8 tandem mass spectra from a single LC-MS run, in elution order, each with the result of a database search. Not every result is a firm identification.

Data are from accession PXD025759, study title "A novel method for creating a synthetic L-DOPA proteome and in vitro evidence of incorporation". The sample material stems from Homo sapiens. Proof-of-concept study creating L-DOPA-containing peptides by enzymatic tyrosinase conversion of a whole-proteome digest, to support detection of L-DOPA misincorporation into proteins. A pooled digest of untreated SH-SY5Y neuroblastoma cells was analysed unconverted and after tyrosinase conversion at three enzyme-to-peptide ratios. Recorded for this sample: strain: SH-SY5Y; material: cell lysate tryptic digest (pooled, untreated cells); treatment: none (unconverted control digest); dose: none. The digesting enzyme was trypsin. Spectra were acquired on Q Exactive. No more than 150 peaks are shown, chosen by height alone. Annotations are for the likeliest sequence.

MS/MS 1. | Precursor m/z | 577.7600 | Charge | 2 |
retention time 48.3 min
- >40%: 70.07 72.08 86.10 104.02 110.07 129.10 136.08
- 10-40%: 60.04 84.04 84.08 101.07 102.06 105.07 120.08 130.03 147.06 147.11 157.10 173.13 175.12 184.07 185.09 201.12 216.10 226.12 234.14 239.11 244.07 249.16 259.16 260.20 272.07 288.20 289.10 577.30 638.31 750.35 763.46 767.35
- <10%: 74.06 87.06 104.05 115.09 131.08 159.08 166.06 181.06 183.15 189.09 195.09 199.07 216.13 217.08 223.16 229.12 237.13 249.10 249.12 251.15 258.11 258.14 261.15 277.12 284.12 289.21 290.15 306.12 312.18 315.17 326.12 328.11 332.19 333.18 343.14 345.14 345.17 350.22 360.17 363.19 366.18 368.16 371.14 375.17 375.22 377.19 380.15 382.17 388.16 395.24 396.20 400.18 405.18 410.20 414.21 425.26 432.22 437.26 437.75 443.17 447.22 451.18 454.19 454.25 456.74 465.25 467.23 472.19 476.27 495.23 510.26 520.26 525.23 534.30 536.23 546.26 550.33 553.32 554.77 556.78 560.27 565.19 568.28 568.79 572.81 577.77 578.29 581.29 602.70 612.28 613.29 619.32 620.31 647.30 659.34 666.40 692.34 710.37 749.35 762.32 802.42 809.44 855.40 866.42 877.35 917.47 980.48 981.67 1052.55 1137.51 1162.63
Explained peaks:
  147.11 y1
  510.26 y4
  581.29 y5
  638.31 y6
  866.42 y8
  289.10 b2
  129.10 y1-H2O
  272.07 b2-NH3
  87.06 a1
  74.06 Imm-T
  84.08 Imm-K-NH3
  86.10 Imm-L/I
  120.08 Imm-F
Proposed sequence: NC[Propionamide]LDGATDFK [90%]
Modifications: propionamide on C2
Mass error: -1.7 ppm
Intensity explained: 19%
Bond coverage: 5 of 9
Apparently also in the isolation window: ASPSPQPSSQPLQIHR (3+), giving b2 159.08, y1 175.12, y2 312.18, y3 425.26, y4 553.32, y5 666.40, y6 763.46, y10 1162.63

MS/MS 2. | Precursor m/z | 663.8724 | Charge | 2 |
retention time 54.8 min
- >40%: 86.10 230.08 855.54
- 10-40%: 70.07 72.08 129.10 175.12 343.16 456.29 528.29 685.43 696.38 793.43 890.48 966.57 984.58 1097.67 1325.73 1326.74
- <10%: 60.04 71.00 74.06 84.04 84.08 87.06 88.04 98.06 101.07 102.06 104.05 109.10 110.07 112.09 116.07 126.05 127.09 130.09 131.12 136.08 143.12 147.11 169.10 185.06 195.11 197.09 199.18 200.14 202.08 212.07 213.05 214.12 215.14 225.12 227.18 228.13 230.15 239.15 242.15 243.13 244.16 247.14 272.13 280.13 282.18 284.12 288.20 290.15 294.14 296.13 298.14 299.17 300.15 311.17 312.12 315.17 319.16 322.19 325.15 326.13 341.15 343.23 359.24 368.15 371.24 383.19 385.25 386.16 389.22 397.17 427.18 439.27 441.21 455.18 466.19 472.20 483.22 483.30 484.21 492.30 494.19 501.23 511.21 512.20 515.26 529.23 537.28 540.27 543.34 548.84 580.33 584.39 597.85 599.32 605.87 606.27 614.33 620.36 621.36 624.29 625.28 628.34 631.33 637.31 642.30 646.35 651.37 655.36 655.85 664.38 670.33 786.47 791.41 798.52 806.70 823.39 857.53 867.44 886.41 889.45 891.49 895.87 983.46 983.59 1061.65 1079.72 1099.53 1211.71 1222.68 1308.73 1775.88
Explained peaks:
  175.12 y1
  288.20 y2
  359.24 y3
  984.58 y9
  620.36 y12++
  343.16 b4
  966.57 y9-H2O
  1222.68 y12-NH3
  325.15 b4-H2O
  60.04 a1
  315.17 a4
  655.36 precursor-NH3++
  1326.74 precursor
  299.17 QVA internal
  70.07 Imm-P
  72.08 Imm-V
  74.06 Imm-T
  84.04 Imm-Q-NH3
  86.10 Imm-L/I
  101.07 Imm-Q
  112.09 Imm-R-NH3
Proposed sequence: SPSALSPTQVAIR [50%]

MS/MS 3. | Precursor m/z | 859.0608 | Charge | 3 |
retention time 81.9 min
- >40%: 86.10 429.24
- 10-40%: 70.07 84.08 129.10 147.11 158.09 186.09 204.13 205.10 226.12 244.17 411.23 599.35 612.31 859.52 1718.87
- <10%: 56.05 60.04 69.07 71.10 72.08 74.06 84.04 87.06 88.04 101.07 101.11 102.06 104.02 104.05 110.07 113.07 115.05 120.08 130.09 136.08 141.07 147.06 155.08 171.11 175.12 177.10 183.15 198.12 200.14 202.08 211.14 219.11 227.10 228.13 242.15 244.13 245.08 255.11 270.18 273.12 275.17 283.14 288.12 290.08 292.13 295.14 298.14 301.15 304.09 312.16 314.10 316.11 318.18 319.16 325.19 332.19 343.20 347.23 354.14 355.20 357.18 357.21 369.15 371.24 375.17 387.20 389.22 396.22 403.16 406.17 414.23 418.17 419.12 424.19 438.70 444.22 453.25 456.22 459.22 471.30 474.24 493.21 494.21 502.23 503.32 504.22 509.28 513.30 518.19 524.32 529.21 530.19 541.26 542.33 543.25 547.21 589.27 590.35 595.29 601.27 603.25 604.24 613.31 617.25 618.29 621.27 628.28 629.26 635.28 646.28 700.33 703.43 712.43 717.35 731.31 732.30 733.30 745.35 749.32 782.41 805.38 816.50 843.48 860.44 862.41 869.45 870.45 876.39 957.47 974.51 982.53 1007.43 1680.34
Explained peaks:
  147.11 y1
  74.06 y1++
  204.13 y2
  319.16 y3
  493.21 y4
  621.27 y5
  749.32 y6
  375.17 y6++
  862.41 y7
  186.09 b2
  273.12 b3
  129.10 y1-H2O
  130.09 y1-NH3
  301.15 y3-H2O
  603.25 y5-H2O
  604.24 y5-NH3
  731.31 y6-H2O
  732.30 y6-NH3
  957.47 y8-H2O
  255.11 b3-H2O
  369.15 b4-H2O
  87.06 a1
  158.09 a2
  288.12 TAD internal
  316.11 ADE internal
  325.19 NPL internal
  396.22 NPLA internal
  60.04 Imm-S
  70.07 Imm-P
  84.04 Imm-E-H2O
  84.08 Imm-K-NH3
  86.10 Imm-L/I
  88.04 Imm-D
  101.07 Imm-Q
  101.11 Imm-K
  102.06 Imm-E
  110.07 Imm-H
  136.08 Imm-Y
  494.21 y4 isotope
  733.30 y6-NH3 isotope
Proposed sequence: NASNPLAHYDTTADEILQQC[Propionamide]DGK [90%]
Modifications: propionamide on C20
Mass error: -2.0 ppm
Intensity explained: 41%
Bond coverage: 9 of 22
Apparently also in the isolation window: KDC[Propionamide]EVVMMIGLPGAGK (2+), giving b2 244.13, y3 275.17, y4 332.19, b3 418.17, y5 429.24, y6 542.33, b4 547.21, y7 599.35, b5 646.28, y8 712.43, b6 745.35, y9 843.48, b7 876.39, y10 974.51, b8 1007.43

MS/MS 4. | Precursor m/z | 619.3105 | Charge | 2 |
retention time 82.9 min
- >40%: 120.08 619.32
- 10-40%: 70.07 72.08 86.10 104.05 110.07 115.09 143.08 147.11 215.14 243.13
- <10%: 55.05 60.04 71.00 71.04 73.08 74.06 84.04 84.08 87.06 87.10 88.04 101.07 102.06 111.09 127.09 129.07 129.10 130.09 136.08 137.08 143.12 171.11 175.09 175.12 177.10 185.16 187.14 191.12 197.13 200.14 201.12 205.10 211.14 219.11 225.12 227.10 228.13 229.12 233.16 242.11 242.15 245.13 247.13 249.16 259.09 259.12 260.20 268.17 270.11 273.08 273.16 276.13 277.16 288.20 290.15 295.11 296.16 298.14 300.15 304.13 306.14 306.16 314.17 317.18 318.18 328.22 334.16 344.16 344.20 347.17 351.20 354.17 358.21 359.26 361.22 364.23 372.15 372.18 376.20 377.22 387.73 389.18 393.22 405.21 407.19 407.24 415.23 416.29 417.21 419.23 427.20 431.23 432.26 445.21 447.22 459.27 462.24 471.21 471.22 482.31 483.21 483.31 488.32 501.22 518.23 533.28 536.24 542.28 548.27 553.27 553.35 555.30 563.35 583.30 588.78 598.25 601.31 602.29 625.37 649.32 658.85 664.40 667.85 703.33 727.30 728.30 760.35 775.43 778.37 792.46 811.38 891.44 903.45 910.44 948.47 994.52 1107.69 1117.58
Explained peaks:
  147.11 y1
  407.19 y3
  536.24 y4
  649.32 y5
  778.37 y6
  891.44 y7
  948.47 y8
  548.27 y9++
  143.08 b2
  290.15 b3
  347.17 b4
  129.10 y1-H2O
  130.09 y1-NH3
  389.18 y3-H2O
  518.23 y4-H2O
  760.35 y6-H2O
  115.09 a2
  143.12 GL-CO internal
  171.11 GL internal
  177.10 FG-CO internal
  191.12 AF-CO internal
  205.10 FG internal
  219.11 AF internal
  259.09 EE internal
  276.13 AFG internal
  300.15 GLE internal
  318.18 FGL internal
  447.22 FGLE internal
  501.22 ELEE internal
  84.04 Imm-E-H2O
  84.08 Imm-K-NH3
  86.10 Imm-L/I
  102.06 Imm-E
  104.05 Imm-M
  120.08 Imm-F
  87.10 Imm-L/I isotope
Proposed sequence: AAFGLELEEMK [99%]
Modifications: none
Mass error: +0.3 ppm
Intensity explained: 48%
Bond coverage: 8 of 10
Apparently also in the isolation window: ELAMQTFGVLK (2+), giving b2 243.13, y2 260.20, b3 314.17, y3 359.26, y4 416.29, b4 445.21, y5 563.35, y6 664.40, y7 792.46

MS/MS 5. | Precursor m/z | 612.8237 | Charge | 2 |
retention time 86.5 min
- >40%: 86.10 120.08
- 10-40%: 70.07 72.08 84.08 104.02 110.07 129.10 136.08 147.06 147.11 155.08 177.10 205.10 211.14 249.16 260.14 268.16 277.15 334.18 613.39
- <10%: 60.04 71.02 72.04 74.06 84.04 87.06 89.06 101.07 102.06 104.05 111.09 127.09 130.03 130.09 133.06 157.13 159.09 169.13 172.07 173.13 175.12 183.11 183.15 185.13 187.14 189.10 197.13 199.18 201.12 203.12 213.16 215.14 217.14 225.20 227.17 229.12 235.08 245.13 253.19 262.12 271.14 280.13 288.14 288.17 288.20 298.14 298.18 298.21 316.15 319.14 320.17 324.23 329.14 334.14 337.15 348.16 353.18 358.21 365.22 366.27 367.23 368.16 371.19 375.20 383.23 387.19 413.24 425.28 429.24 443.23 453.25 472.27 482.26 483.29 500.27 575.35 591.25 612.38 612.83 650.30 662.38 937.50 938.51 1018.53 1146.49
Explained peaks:
  147.11 y1
  365.22 y3
  575.35 y5
  662.38 y6
  288.14 b2
  650.30 b5
  129.10 y1-H2O
  130.09 y1-NH3
  201.12 y2-NH3
  147.06 a1
  260.14 a2
  612.83 precursor++
  358.21 PLF internal
  60.04 Imm-S
  70.07 Imm-P
  84.04 Imm-Q-NH3
  84.08 Imm-K-NH3
  86.10 Imm-L/I
  101.07 Imm-Q
  120.08 Imm-F
Proposed sequence: C[Propionamide]LFQSPLFAK [90%]
Modifications: propionamide on C1
Mass error: -3.6 ppm
Intensity explained: 38%
Bond coverage: 5 of 9

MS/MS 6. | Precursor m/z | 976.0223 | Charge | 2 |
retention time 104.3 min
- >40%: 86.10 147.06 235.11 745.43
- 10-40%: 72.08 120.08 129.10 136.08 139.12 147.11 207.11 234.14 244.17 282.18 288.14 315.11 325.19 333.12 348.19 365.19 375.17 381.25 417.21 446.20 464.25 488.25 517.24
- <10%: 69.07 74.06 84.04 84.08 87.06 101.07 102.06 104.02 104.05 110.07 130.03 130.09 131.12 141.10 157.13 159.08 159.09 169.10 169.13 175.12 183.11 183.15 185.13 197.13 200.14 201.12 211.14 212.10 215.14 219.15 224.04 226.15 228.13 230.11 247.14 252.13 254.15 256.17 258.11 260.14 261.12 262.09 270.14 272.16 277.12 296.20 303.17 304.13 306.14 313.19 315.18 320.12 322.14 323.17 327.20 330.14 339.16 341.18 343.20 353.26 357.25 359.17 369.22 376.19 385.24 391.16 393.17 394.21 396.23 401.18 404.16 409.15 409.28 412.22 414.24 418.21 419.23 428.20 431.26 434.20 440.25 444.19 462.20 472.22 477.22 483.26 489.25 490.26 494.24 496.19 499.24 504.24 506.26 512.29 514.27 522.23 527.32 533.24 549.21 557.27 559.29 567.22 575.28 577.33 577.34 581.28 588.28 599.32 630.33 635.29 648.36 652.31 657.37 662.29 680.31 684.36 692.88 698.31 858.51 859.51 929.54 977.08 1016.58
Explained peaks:
  147.11 y1
  234.14 y2
  365.19 y3
  464.25 y4
  577.34 y5
  745.43 y7
  858.51 y8
  929.54 y9
  1016.58 y10
  235.11 b2
  348.19 b3
  522.23 b4
  680.31 b6
  129.10 y1-H2O
  130.09 y1-NH3
  662.29 b6-H2O
  207.11 a2
  494.24 a4
  652.31 a6
  212.10 AAS-H2O internal
  230.11 AAS internal
  254.15 SAL-H2O internal
  256.17 ALA internal
  272.16 SAL internal
  282.18 ALP internal
  315.11 C[Propionamide]SA-H2O internal
  327.20 ALAA internal
  333.12 C[Propionamide]SA internal
  343.20 SALA internal
  359.17 AIC[Propionamide] internal
  375.17 IC[Propionamide]S internal
  381.25 PALV internal
  446.20 AIC[Propionamide]S internal
  512.29 PALVM internal
  599.32 PALVMS internal
  72.08 Imm-V
  84.08 Imm-K-NH3
  86.10 Imm-L/I
  104.05 Imm-M
  136.08 Imm-Y
Proposed sequence: YAIC[Propionamide]SALAASALPALVMSK [99%]
Modifications: propionamide on C4
Mass error: -0.9 ppm
Intensity explained: 50%
Bond coverage: 13 of 18

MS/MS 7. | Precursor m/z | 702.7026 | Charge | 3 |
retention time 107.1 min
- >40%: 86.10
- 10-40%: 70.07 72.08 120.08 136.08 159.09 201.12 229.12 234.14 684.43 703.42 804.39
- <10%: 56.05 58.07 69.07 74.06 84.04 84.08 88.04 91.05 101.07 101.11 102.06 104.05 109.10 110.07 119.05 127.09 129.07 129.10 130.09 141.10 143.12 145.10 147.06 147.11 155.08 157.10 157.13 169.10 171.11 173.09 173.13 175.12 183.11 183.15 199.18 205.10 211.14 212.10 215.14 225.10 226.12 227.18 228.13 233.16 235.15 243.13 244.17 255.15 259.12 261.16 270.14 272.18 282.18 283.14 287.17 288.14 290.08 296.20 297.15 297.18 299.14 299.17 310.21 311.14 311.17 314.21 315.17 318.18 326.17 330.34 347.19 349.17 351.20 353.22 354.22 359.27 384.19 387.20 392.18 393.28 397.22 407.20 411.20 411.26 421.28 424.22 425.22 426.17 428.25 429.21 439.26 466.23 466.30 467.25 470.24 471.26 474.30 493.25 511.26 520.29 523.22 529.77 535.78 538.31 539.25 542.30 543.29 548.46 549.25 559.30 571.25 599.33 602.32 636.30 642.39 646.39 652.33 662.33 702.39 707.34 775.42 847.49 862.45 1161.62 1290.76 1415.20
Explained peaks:
  147.11 y1
  74.06 y1++
  234.14 y2
  349.17 y3
  523.22 y4
  636.30 y5
  707.34 y6
  804.39 y7
  559.30 y10++
  229.12 b2
  392.18 b3
  539.25 b4
  652.33 b5
  129.10 y1-H2O
  130.09 y1-NH3
  662.33 y12-H2O++
  775.42 y14-H2O++
  529.77 b9-H2O++
  201.12 a2
  511.26 a4
  141.10 PA-CO internal
  169.10 PA internal
  183.15 LP-CO internal
  199.18 LL-CO internal
  211.14 LP internal
  225.10 SH internal
  227.18 LL internal
  233.16 FL-CO internal
  261.16 FL internal
  282.18 LPA internal
  283.14 YF-CO internal
  288.14 LC[Propionamide] internal
  290.08 C[Propionamide]D internal
  296.20 LLS-H2O internal
  311.14 YF internal
  314.21 LLS internal
  411.26 SLLP internal
  424.22 YFL internal
  426.17 DYF internal
  70.07 Imm-P
  84.08 Imm-K-NH3
  86.10 Imm-L/I
  88.04 Imm-D
  101.11 Imm-K
  110.07 Imm-H
  120.08 Imm-F
  136.08 Imm-Y
  235.15 y2 isotope
Proposed sequence: LDYFLLSHSLLPALC[Propionamide]DSK [99%]
Modifications: propionamide on C15
Mass error: -0.4 ppm
Intensity explained: 59%
Bond coverage: 12 of 17

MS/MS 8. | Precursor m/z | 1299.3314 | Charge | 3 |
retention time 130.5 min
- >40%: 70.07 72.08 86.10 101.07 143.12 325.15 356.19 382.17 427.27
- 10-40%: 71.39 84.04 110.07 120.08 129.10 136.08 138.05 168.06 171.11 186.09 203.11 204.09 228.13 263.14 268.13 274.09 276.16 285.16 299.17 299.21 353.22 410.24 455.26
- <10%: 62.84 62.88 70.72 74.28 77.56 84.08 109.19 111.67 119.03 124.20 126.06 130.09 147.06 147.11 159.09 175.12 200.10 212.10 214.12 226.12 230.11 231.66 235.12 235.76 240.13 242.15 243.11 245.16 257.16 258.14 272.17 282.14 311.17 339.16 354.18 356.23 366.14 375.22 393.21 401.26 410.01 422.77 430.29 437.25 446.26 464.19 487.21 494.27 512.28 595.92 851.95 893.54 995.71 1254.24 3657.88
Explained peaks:
  147.11 y1
  276.16 y2
  375.22 y3
  446.26 y4
  171.11 b2
  299.17 b3
  356.19 b4
  455.26 b5
  512.28 b6
  129.10 y1-H2O
  130.09 y1-NH3
  258.14 y2-H2O
  282.14 b3-NH3
  339.16 b4-NH3
  437.25 b5-H2O
  494.27 b6-H2O
  143.12 a2
  427.27 a5
  212.10 GPG internal
  214.12 GVG internal
  242.15 AAV internal
  285.16 QGV internal
  311.17 GVGP internal
  70.07 Imm-P
  72.08 Imm-V
  84.04 Imm-E-H2O
  84.08 Imm-K-NH3
  86.10 Imm-L/I
  101.07 Imm-Q
  110.07 Imm-H
Proposed sequence: GLQGVGPGC[Propionamide]TDETLLSAIASALHTSTMPITGQLSAAVEK [60%]